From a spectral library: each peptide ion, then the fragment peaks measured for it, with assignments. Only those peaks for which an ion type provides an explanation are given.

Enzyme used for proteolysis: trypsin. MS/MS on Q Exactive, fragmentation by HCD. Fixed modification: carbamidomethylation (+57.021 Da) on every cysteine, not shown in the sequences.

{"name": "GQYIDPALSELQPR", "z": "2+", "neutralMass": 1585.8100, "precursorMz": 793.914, "msms": {"1010.558": [100, "y9"],"186.087": [61, "b2"],"1125.584": [54, "y10"],"349.149": [50, "b3"],"729.386": [21, "y6"],"1238.667": [18, "y11"],"392.180": [16, "int(YID)"],"272.170": [15, "y2"],"169.060": [12, "b2-NH3"],"136.075": [11, "imm Y"],"249.158": [11, "int(YI-CO)"],"505.783": [10, "y9 2+"],"1401.731": [9, "y12"],"842.469": [8, "y7"],"913.509": [6, "y8"],"462.232": [6, "b4"],"277.153": [5, "int(YI)"],"434.238": [5, "a4"],"513.312": [5, "y4"],"400.229": [5, "y3"],"577.260": [5, "b5"],"642.355": [4, "y5"],"332.123": [4, "b3-NH3"],"175.118": [4, "y1"],"858.432": [3, "b8"],"745.348": [3, "b7"],"560.230": [2, "b5-NH3"],"169.097": [2, "int(PA)"]}}
Chance of being right: 0.99

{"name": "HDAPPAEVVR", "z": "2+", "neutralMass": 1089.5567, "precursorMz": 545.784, "msms": {"110.071": [100, "imm H"],"253.092": [90, "b2"],"767.437": [73, "y7"],"838.473": [63, "y8"],"306.118": [41, "b3-H2O"],"953.500": [34, "y9"],"324.128": [34, "b3"],"175.118": [23, "y1"],"536.779": [16, "prec-H2O 2+"],"670.389": [13, "y6"],"384.223": [12, "y7 2+"]}}
Chance of being right: 0.99